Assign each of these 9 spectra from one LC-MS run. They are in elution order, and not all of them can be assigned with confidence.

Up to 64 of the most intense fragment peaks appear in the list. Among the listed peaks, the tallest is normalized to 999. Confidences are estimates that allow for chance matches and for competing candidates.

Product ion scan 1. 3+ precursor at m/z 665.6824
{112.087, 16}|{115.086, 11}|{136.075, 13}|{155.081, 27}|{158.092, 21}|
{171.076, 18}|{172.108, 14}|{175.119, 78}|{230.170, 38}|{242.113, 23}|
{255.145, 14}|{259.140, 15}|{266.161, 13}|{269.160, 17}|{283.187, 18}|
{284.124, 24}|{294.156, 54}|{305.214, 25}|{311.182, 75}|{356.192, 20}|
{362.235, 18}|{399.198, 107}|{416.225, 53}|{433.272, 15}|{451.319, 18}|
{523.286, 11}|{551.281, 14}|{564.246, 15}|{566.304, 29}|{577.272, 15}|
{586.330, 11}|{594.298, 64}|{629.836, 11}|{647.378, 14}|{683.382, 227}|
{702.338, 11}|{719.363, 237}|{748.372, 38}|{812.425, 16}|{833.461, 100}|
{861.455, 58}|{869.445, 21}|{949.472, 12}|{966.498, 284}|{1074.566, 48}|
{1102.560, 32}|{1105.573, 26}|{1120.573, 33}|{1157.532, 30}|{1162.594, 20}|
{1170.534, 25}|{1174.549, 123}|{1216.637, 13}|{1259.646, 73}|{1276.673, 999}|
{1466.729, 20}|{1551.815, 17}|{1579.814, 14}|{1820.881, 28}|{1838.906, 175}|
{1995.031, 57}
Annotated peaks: 112.087 (immonium R-NH3), 155.081 (internal PG), 158.092 (y1-NH3), 171.076 (internal P[Oxidation]G), 175.119 (y1), 242.113 (internal P[Oxidation]GA), 284.124 (internal PGE), 305.214 (whole tag), 311.182 (internal PGR), 362.235 (b1), 399.198 (y4-NH3), 416.225 (y4), 433.272 (b2), 551.281 (internal PGEPGL), 586.330 (y6), 594.298 (internal PGRPGE), 629.836 (y13-H2O++), 683.382 (y7), 702.338 (b5-NH3), 719.363 (b5), 812.425 (y8), 869.445 (y9), 949.472 (y10-NH3), 966.498 (y10), 1105.573 (y11-NH3), 1162.594 (y12-NH3), 1259.646 (y13-NH3), 1276.673 (y13), 1466.729 (b13), 1551.815 (a14), 1579.814 (b14), 1995.031 (precursor)
Peptide call: [TMTpro]-GANGDPGRPGEPGLP[Oxidation]GAR
Est. probability: 70%
Precursor neutral mass: 1994.025 Da

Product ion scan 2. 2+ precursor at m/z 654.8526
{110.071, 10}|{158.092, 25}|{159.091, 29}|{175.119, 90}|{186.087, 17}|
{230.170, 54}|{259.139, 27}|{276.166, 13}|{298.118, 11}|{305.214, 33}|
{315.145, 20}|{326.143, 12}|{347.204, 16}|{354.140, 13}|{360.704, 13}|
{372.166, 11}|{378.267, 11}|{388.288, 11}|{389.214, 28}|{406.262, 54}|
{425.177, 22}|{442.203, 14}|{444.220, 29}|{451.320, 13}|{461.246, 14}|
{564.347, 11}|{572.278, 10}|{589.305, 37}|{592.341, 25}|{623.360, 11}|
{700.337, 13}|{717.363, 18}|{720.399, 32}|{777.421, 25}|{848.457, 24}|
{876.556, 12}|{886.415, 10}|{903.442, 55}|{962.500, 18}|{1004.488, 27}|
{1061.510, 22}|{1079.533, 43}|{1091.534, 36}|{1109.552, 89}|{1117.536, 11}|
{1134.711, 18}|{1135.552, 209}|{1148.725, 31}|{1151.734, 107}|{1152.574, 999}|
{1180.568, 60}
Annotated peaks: 158.092 (y1-NH3), 159.091 (immonium W), 175.119 (y1), 259.139 (y2-NH3), 276.166 (y2), 305.214 (whole tag), 347.204 (y3), 372.166 (internal WQG), 378.267 (a1), 406.262 (b1), 444.220 (y4-NH3), 461.246 (y4), 564.347 (a2), 572.278 (y6-NH3), 589.305 (y6), 592.341 (b2), 700.337 (y7-NH3), 717.363 (y7), 720.399 (b3), 777.421 (b4), 848.457 (b5), 886.415 (y8-NH3), 903.442 (y8), 962.500 (b6)
Peptide call: [TMTpro]-TWQGANATR
Est. probability: 99%
Calculated monoisotopic mass: 1307.6907 Da
Precursor neutral mass: 1307.691 Da

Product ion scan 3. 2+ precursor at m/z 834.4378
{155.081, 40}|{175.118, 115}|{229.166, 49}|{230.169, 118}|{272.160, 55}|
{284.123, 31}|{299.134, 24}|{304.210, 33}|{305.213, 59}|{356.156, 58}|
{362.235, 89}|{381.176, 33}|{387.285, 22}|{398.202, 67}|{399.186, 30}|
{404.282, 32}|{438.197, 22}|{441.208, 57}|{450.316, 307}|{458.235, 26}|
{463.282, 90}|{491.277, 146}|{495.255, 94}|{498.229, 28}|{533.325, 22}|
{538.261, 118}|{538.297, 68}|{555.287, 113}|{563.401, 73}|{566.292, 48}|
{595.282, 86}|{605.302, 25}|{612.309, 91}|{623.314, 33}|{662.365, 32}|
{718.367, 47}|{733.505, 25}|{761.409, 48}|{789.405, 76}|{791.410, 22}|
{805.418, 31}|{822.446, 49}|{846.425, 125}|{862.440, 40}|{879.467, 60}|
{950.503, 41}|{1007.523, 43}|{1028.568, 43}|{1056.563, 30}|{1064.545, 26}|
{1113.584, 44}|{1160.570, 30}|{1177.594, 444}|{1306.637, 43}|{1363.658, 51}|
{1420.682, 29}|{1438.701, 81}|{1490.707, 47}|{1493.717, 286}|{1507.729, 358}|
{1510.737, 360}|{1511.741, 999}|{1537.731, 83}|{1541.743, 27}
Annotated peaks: 175.118 (y1), 284.123 (internal PGE), 299.134 (internal P[Oxidation]GGA), 305.213 (whole tag), 356.156 (internal P[Oxidation]GGAG), 362.235 (b1), 381.176 (internal PPGE), 441.208 (y4-NH3), 458.235 (y4), 463.282 (a2), 491.277 (b2), 538.261 (y5-NH3), 555.287 (y5), 595.282 (y6-NH3), 612.309 (y6), 718.367 (b5), 761.409 (a6), 789.405 (b6), 805.418 (y8-NH3), 822.446 (y8), 846.425 (b7), 862.440 (y9-NH3), 879.467 (y9), 950.503 (y10), 1007.523 (y11), 1028.568 (a9), 1056.563 (b9), 1064.545 (y12), 1113.584 (b10), 1160.570 (y13-NH3), 1177.594 (y13), 1306.637 (y14)
Peptide call: [TMTpro]-GEP[Oxidation]GGAGPIGPPGER
Est. probability: 90%
Calculated monoisotopic mass: 1666.8599 Da
Precursor neutral mass: 1666.861 Da

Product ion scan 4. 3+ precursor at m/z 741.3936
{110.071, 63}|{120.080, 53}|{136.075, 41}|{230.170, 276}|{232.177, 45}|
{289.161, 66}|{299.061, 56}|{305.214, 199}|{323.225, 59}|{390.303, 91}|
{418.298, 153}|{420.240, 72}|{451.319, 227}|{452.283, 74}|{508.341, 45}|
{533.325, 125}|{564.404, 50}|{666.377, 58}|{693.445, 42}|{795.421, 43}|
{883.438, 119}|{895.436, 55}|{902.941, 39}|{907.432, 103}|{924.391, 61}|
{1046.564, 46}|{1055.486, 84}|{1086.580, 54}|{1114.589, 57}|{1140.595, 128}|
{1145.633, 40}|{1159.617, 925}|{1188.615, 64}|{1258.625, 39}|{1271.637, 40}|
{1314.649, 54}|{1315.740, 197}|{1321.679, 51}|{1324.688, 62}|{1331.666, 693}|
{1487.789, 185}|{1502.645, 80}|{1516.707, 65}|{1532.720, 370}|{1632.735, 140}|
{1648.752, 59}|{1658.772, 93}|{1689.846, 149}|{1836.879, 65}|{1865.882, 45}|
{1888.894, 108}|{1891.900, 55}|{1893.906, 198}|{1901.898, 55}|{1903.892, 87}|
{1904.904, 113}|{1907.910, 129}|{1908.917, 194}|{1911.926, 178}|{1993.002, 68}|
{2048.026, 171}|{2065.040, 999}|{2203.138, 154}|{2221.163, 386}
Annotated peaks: 305.214 (whole tag), 390.303 (a1), 418.298 (b1), 451.319 (y1), 533.325 (b2), 564.404 (y2), 693.445 (y3), 902.941 (y14++), 907.432 (b6), 1046.564 (y6), 1145.633 (y7), 1315.740 (y9), 1487.789 (y11), 1658.772 (b13), 1689.846 (y13)
Peptide call: [TMTpro]-IDSDGDGLVTTEELK[TMTpro] with a sodium ion in place of a proton (+21.982 Da); the site is not settled
Est. probability: 90%
Precursor neutral mass: 2221.159 Da

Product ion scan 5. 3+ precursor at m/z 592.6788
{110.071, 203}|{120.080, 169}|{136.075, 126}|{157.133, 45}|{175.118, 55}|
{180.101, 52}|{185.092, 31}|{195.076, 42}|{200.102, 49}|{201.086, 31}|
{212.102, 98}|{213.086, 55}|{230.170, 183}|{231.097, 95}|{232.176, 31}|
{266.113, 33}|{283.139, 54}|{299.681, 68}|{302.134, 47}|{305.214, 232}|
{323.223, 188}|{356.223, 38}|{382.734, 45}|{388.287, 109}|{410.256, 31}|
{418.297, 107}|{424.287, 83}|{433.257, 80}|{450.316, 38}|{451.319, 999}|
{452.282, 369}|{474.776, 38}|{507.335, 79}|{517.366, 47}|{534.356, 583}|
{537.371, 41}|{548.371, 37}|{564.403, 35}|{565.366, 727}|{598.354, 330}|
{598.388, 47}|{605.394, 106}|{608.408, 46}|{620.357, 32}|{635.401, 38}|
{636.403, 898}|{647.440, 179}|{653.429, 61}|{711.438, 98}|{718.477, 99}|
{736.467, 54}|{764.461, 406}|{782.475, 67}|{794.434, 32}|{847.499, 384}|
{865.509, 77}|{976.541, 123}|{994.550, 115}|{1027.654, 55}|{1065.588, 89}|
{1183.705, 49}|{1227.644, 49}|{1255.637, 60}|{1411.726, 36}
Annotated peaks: 120.080 (immonium F), 200.102 (internal AQ), 201.086 (internal EA), 213.086 (internal TE-H2O), 231.097 (internal TE), 299.681 (y2++), 302.134 (internal TEA), 305.214 (whole tag), 356.223 (y3++), 424.287 (a1), 451.319 (y1), 452.282 (b1), 534.356 (y2-CH4SO), 537.371 (a2), 565.366 (b2), 598.354 (y2), 608.408 (a3), 636.403 (b3), 647.440 (y3-CH4SO), 711.438 (y3), 718.477 (y4-CH4SO), 736.467 (a4), 764.461 (b4), 782.475 (y4), 847.499 (b5-H2O), 865.509 (b5), 976.541 (b6-H2O), 994.550 (b6), 1065.588 (b7)
Peptide call: [TMTpro]-FLAQTEALM[Oxidation]K[TMTpro]
Est. probability: 99%
Calculated monoisotopic mass: 1775.0148 Da
Precursor neutral mass: 1775.015 Da

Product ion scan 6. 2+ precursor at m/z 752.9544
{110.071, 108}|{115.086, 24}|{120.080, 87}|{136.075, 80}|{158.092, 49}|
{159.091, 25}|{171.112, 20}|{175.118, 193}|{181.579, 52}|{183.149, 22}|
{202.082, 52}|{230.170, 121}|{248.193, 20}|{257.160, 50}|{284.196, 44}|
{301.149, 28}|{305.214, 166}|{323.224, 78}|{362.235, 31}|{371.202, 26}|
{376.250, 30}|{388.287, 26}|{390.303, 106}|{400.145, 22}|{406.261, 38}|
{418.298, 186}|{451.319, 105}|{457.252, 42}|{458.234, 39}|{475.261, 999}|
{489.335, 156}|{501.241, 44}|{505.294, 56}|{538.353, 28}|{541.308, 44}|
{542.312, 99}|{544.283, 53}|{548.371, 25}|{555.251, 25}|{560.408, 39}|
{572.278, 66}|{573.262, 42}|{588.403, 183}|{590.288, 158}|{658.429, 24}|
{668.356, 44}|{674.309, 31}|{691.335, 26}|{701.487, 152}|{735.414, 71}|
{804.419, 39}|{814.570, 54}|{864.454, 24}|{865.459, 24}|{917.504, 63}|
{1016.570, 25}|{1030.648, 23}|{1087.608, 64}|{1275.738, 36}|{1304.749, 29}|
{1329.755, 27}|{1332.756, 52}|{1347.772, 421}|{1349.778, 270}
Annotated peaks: 158.092 (y1-NH3), 171.112 (internal AV), 175.118 (y1), 202.082 (internal SN), 257.160 (y2-NH3), 284.196 (internal AVL), 301.149 (internal SNV), 305.214 (whole tag), 371.202 (y3-NH3), 390.303 (a1), 418.298 (b1), 457.252 (y4-H2O), 458.234 (y4-NH3), 475.261 (y4), 489.335 (b2), 560.408 (a3), 572.278 (y5-H2O), 573.262 (y5-NH3), 588.403 (b3), 590.288 (y5), 674.309 (y6-NH3), 691.335 (y6), 701.487 (b4), 804.419 (y7), 814.570 (b5), 917.504 (y8), 1016.570 (y9), 1030.648 (b7), 1087.608 (y10)
Peptide call: [TMTpro]-LAVLITN[Deamidated]SNVR
Est. probability: 99%
Calculated monoisotopic mass: 1503.8945 Da
Precursor neutral mass: 1503.894 Da

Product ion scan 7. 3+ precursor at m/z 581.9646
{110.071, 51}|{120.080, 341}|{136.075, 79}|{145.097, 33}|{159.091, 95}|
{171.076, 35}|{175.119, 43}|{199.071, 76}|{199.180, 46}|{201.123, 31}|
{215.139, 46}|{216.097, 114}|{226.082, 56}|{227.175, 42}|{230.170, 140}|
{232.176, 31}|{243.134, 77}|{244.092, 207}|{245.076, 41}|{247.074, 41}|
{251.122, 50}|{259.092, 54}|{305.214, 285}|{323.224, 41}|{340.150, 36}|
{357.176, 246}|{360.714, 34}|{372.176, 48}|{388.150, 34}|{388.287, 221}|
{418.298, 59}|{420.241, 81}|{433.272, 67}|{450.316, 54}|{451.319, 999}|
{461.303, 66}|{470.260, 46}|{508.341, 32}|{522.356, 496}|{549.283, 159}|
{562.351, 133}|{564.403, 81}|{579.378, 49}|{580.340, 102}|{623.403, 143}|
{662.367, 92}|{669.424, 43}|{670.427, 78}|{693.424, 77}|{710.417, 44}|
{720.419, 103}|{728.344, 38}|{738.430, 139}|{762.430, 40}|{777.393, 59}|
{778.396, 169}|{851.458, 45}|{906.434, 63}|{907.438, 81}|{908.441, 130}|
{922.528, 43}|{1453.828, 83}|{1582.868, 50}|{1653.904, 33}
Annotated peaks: 120.080 (immonium F), 199.180 (internal LL-CO), 215.139 (internal EL-CO), 216.097 (a2), 226.082 (b2-H2O), 227.175 (internal LL), 243.134 (internal EL), 244.092 (b2), 247.074 (internal MD), 259.092 (internal EE), 305.214 (whole tag), 340.150 (b3-NH3), 357.176 (b3), 360.714 (y4-H2O++), 372.176 (internal LEE), 451.319 (y1), 470.260 (b4), 522.356 (y2), 623.403 (y3), 720.419 (y4-H2O), 728.344 (b6), 738.430 (y4), 851.458 (y5-H2O)
Peptide call: NELLEEFMDTAK[TMTpro]
Est. probability: 99%
Calculated monoisotopic mass: 1742.8721 Da
Precursor neutral mass: 1742.872 Da

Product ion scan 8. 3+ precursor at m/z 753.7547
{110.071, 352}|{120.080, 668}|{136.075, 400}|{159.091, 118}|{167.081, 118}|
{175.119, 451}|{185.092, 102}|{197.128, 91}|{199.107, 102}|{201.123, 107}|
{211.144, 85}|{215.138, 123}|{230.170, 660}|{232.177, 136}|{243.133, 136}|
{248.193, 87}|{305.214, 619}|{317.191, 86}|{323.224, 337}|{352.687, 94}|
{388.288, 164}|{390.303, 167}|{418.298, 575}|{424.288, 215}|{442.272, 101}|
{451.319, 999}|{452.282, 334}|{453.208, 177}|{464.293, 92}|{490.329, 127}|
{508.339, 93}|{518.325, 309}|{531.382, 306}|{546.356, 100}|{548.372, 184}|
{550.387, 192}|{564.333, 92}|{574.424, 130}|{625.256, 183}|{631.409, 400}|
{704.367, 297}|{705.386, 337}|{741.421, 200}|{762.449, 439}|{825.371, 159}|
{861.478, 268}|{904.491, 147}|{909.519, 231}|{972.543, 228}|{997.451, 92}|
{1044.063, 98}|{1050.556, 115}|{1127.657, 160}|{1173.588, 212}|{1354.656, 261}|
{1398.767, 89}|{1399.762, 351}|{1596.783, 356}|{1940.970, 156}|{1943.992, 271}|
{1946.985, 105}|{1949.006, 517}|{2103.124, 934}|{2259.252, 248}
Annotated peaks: 110.071 (immonium H), 120.080 (immonium F), 305.214 (whole tag), 352.687 (b3++), 424.288 (a1), 451.319 (y1), 452.282 (b1), 464.293 (y5++), 550.387 (y2), 564.333 (y7++), 704.367 (b3), 904.491 (y13++), 1127.657 (y7), 1596.783 (b11), 2259.252 (precursor)
Peptide call: [TMTpro]-FHDIISDAEIEIVK[TMTpro] and a sodium ion in place of a proton (+21.982 Da), position not fixed by the fragments
Est. probability: 90%
Precursor neutral mass: 2258.242 Da

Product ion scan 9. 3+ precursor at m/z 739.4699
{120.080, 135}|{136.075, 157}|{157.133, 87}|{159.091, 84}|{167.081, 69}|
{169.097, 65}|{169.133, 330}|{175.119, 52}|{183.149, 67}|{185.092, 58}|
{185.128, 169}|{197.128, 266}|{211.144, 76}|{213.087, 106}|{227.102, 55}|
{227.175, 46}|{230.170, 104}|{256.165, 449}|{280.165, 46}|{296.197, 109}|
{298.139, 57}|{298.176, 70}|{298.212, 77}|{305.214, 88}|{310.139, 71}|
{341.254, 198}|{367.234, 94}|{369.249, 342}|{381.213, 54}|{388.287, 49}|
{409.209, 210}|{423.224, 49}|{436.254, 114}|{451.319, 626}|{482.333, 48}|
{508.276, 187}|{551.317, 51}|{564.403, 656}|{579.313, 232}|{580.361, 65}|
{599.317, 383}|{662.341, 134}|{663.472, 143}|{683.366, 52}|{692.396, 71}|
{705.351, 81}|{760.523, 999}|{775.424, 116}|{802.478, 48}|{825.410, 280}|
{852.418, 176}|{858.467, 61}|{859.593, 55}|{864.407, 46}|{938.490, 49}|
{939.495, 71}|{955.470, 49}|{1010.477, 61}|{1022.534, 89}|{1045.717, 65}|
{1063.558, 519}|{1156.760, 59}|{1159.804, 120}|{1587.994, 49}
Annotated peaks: 157.133 (a2), 185.128 (b2), 256.165 (b3), 280.165 (internal PSI-H2O), 296.197 (internal PVV), 298.176 (internal PSI), 298.212 (internal AII), 305.214 (whole tag), 310.139 (internal PDP), 341.254 (a4), 367.234 (internal PVVA), 369.249 (b4), 409.209 (internal PDPV), 423.224 (internal IPDP), 451.319 (y1), 482.333 (b5), 508.276 (internal PDPVV), 551.317 (internal PVVAPS), 564.403 (y2), 579.313 (internal PDPVVA), 663.472 (y3), 760.523 (y4), 859.593 (y5), 1156.760 (y8)
Peptide call: LAAIIPDPVVAPSIVPVLK[TMTpro]
Est. probability: 99%
Calculated monoisotopic mass: 2215.3880 Da
Precursor neutral mass: 2215.388 Da

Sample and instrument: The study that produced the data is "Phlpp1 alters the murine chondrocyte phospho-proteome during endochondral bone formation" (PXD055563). The biological source of the sample is Mus musculus. Proteins were subjected to digestion with trypsin. Run on Orbitrap Fusion Lumos.